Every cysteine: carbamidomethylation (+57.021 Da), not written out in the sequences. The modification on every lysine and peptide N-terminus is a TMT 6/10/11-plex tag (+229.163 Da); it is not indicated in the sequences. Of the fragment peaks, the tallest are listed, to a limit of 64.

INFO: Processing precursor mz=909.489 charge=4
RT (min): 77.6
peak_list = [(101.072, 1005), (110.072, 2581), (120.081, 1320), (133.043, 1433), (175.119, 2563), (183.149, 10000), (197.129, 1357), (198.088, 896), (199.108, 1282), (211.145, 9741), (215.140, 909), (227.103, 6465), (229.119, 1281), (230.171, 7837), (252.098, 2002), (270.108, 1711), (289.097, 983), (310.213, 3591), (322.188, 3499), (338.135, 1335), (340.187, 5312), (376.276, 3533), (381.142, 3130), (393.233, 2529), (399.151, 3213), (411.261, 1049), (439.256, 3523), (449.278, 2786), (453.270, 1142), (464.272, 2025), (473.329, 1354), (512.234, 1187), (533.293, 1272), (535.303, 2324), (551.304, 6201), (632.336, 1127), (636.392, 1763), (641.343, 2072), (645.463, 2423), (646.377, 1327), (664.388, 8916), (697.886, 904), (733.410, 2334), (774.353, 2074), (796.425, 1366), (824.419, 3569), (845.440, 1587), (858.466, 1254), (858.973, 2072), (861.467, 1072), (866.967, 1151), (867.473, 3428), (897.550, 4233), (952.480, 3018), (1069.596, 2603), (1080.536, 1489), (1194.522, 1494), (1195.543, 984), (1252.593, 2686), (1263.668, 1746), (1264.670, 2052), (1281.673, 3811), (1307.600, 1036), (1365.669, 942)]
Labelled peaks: 175.119 [y1], 645.463 [y3], 897.550 [y5], 449.278 [y5^2+], 1069.596 [y7], 535.303 [y7^2+], 1281.673 [y9], 641.343 [y9^2+], 697.886 [y10^2+], 867.473 [y13^2+], 393.233 [b1], 464.272 [b2], 551.304 [b3], 664.388 [b4], 824.419 [b5], 952.480 [b6], 1080.536 [b7], 1263.668 [y9-18], 632.336 [y9-18^2+], 858.466 [y13-18^2+], 533.293 [b3-18], 646.377 [b4-18], 636.392 [a4], 796.425 [a5], 183.149 [internal PI-28], 197.129 [internal VP], 199.108 [internal EP-28], 211.145 [internal PI], 227.103 [internal EP], 229.119 [internal VE], 270.108 [internal PDG], 289.097 [internal CQ], 310.213 [internal IVP], 340.187 [internal PEI], 439.256 [internal PIVE], 453.270 [internal PEIL], 101.072 [Imm-Q], 110.072 [Imm-H], 133.043 [Imm-C(cam)], 230.171 [tag ion], 858.973 [y13-18^2+ 13C], 1264.670 [y9-18 13C]
Peptide matches:
1. YASICQQNGIVPIVEPEILPDGDHDLKR | high, 99%
Molecular formula: C155[13C]8H262N40[15N]2O49S; Theoretical neutral mass: 3633.9231 Da; Matched intensity: 77%

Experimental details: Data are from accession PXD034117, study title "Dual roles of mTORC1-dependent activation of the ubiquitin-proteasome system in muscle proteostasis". The sample originates from Mus musculus. Proteomics of mouse muscle with chronic mTORC1 stimulation through muscle-specific Tsc1 deletion, with or without PKB/Akt stimulation, compared with controls. The study tests how mTORC1 drives ubiquitin-proteasome system stimulation and muscle atrophy. Recorded for this sample: material: skeletal muscle. Proteins were subjected to digestion with trypsin. Acquired on Q Exactive HF.